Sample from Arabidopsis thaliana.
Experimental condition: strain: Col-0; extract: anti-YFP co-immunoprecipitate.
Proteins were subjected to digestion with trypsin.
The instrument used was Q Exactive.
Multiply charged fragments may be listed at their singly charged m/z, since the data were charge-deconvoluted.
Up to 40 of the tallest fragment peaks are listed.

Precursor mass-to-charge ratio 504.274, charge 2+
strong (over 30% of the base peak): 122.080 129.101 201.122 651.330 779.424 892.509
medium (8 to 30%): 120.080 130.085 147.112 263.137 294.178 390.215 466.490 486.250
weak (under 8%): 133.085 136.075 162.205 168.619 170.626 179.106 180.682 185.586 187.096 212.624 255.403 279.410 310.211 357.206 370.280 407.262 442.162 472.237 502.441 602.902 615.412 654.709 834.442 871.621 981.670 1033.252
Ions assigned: y1 147.11; y2 294.18; y3 407.26; y5 651.33; y6 779.42; y6++ 390.22; y7 892.51; b4 472.24; y1-H2O 129.10; y1-NH3 130.09; a2 201.12; internal-LKDE 486.25; imm. F 120.08
Candidates:
  DLKDEIFK (99%)
Formula: C46H74N10O15; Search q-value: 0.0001; Measured neutral mass: 1006.533 Da; Order not fixed by the main ion series: none